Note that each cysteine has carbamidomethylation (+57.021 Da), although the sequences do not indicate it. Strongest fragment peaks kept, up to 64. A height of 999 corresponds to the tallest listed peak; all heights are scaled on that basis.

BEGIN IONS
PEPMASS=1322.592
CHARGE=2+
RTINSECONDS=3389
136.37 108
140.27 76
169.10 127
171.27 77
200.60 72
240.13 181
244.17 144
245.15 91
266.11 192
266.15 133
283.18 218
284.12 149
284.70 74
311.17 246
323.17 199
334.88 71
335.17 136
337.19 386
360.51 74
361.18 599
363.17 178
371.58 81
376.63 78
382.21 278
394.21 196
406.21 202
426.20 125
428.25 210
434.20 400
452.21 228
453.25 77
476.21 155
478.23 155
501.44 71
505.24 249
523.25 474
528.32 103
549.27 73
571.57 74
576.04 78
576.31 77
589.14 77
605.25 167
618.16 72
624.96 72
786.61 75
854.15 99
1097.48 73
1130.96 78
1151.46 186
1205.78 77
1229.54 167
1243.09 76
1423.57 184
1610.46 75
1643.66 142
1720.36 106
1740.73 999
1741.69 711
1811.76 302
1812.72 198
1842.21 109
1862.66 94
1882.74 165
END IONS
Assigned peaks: 169.10 = int PA, 240.13 = int PAA, 266.11 = b3-H2O, 266.15 = int PPA, 284.12 = b3, 311.17 = int AAPA, 323.17 = int GPPA, 337.19 = int PPAA, 361.18 = y3, 363.17 = b4-H2O, 382.21 = int PAAAA, 434.20 = b5-H2O, 452.21 = b5, 476.21 = y4, 505.24 = b6-H2O, 523.25 = b6, 605.25 = y5, 1151.46 = y9, 1229.54 = y24²⁺, 1423.57 = y12, 1643.66 = y14, 1740.73 = y15, 1811.76 = y16
Proposed peptides:
  EGPPAAPAAAAPGYGQSCCLIEDGER, probability 0.90
PTMs: only the fixed ones
Chemical formula: C110H170N32O40S2
Intensity explained: 56%
Backbone bonds with an ion: 12 of 25
Protein match: Histone deacetylase complex subunit SAP30L (SAP30L, Q9HAJ7)
Order taken from the database: E1-G2, P4-A5, P7-A10, G13-Y14, G15-S17, C18-I21, G24-R26

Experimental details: Species sampled: Homo sapiens. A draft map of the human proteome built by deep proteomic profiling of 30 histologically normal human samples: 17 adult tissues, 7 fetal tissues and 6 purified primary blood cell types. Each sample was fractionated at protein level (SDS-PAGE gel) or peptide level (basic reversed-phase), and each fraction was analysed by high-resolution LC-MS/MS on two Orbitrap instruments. The sample: clinical group: histologically normal; time: adult; material: retina; extract: basic reversed-phase peptide fractionation; method: basic reversed-phase fractionation, LTQ Orbitrap Elite; fraction: 22. Proteins were cut into peptides with trypsin. Which fragmentation method? HCD.